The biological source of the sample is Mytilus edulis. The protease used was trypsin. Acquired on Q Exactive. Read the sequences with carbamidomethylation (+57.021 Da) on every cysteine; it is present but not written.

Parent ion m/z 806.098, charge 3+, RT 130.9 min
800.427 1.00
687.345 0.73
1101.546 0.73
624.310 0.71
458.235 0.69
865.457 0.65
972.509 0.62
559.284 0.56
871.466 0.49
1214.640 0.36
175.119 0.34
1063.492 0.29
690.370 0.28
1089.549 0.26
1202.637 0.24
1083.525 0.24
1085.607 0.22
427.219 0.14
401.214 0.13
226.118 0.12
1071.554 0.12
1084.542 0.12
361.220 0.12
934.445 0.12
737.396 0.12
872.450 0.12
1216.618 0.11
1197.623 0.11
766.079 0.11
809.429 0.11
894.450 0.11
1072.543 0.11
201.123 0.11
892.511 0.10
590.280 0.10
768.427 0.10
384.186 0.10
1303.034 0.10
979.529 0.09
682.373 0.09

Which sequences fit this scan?
VNKPTLDYASILETALQTGPER, confident, 99%

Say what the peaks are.
y1: 175.119
SI internal: 201.123
y3-NH3: 384.186
y3: 401.214
PTLD internal: 427.219
y4: 458.235
y5: 559.284
PTLDY internal: 590.280
y6: 687.345
b7: 768.427
y7: 800.427
y8: 871.466
y9: 972.509
b10-H2O: 1071.554
b10-NH3: 1072.543
y10-NH3: 1084.542
b10: 1089.549
y10: 1101.546
y11-NH3: 1197.623
b11: 1202.637
y11: 1214.640

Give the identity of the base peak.
Ion y7 is the peak at m/z 800.427: the last 7 residues (LQTGPER), charge 1+.

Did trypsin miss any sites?
It has none.

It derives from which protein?
SLC36A (MEDL_22157, A0A8S3RMH0), residues 116 to 137.